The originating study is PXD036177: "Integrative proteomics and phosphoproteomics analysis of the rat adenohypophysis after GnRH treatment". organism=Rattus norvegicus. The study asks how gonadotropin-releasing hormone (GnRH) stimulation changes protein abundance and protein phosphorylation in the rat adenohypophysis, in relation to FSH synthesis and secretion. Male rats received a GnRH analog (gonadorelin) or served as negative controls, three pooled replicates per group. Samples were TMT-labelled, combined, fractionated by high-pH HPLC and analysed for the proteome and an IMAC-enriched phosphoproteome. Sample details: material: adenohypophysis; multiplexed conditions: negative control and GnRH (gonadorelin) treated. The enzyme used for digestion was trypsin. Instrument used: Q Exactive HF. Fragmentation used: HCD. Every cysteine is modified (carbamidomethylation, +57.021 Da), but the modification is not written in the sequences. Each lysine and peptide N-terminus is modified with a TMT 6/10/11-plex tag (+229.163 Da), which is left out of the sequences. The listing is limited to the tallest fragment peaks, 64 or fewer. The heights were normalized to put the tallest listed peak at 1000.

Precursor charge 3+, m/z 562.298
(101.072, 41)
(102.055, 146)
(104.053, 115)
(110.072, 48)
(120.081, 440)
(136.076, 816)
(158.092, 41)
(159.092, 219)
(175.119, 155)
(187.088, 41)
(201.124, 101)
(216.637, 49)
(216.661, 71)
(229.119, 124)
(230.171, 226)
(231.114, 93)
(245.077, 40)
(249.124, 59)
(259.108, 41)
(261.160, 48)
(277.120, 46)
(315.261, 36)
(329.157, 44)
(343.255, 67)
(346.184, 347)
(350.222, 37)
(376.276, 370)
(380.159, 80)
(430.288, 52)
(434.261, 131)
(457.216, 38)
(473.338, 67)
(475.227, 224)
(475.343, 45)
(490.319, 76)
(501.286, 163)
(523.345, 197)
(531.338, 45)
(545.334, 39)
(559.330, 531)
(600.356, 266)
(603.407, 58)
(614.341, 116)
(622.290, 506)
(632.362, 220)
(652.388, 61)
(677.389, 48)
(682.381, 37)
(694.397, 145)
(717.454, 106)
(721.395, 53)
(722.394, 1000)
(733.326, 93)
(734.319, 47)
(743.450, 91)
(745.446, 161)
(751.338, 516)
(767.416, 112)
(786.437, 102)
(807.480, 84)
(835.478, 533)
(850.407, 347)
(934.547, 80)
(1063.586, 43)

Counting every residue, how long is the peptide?
Length: 12 residues.

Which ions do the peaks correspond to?
y1 +R 175.119
y3 +GN 346.184
y4 +E 475.227
y5 +F 622.290
y6 +E 751.338
y7 +V 850.407
b1 +I 343.255
b2 +S 430.288
b3 +E 559.330
b4 +Y 722.394
b5 +I 835.478
b6 +V 934.547
b7 +E 1063.586
y1-NH3 158.092
y3-NH3 329.157
y4-H2O 457.216
y6-H2O 733.326
a1 315.261
a3 531.338
a4 694.397
a5 807.480
internal VE-CO 201.124
internal VE 229.119
internal EF-CO 249.124
internal EF-H2O 259.108
internal EF 277.120
imm. E 102.055
imm. F 120.081
imm. Y 136.076
tag ion 230.171

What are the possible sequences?
1. ISEYIVEFEGNR [high]

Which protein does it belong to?
Neural cell adhesion molecule L1-like protein (Chl1, M0RC17), residues 657 to 668 (other genes whose proteins hold it: 1).

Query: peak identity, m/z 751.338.
m/z 751.338, ion y6, the last 6 residues (EFEGNR), charge 1+.